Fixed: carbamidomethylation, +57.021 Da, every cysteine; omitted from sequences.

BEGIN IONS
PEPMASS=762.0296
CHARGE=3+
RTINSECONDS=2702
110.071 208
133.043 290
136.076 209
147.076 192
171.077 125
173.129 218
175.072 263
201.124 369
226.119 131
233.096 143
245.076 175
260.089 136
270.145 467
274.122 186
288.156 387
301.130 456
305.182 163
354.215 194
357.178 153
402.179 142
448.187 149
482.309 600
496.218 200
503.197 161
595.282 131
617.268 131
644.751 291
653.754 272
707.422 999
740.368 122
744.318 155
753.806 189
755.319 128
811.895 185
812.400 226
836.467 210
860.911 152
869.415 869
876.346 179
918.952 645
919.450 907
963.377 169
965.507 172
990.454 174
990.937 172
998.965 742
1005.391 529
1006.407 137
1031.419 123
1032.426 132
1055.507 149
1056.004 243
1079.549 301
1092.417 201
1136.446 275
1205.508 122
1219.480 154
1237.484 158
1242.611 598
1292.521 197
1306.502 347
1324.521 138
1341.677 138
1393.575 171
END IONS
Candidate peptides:
- SSLCVN[Deamidated]GSHVYNEEPQPPLR | likely, 75%
- something unlisted | long shot, 25%
Observed mass: 2283.067 Da
What each peak is: 707.422 -> y6, 919.450 -> y16^2+ 13C, 869.415 -> y15^2+, 998.965 -> y17^2+, 918.952 -> y16^2+, 482.309 -> y4, 1242.611 -> y10, 270.145 -> b3-18, 288.156 -> b3, 201.124 -> internal SL, 1079.549 -> y9, 133.043 -> C(cam) immonium, 175.072 -> b2, 1056.004 -> y18^2+ 13C, 812.400 -> y14^2+ 13C, 173.129 -> internal SL-28, 836.467 -> y7, 136.076 -> Y immonium, 110.071 -> H immonium, 354.215 -> y6^2+, 147.076 -> a2, 274.122 -> internal LC, 811.895 -> y14^2+, 990.454 -> y17-17^2+, 965.507 -> y8, 860.911 -> y15-17^2+, 1055.507 -> y18^2+, 448.187 -> b4, 1341.677 -> y11, 260.089 -> internal N[Deamidated]GS, 226.119 -> internal PQ

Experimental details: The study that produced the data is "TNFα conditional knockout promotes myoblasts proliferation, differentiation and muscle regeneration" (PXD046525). Source species: Mus musculus. Experimental condition: material: primary myoblasts; genotype: floxed control (Tnf flox); time: 2 days differentiation; extract: cytoplasmic protein fraction. Proteins were subjected to digestion with trypsin. The spectra come from Orbitrap Exploris 480, and fragmentation was by HCD.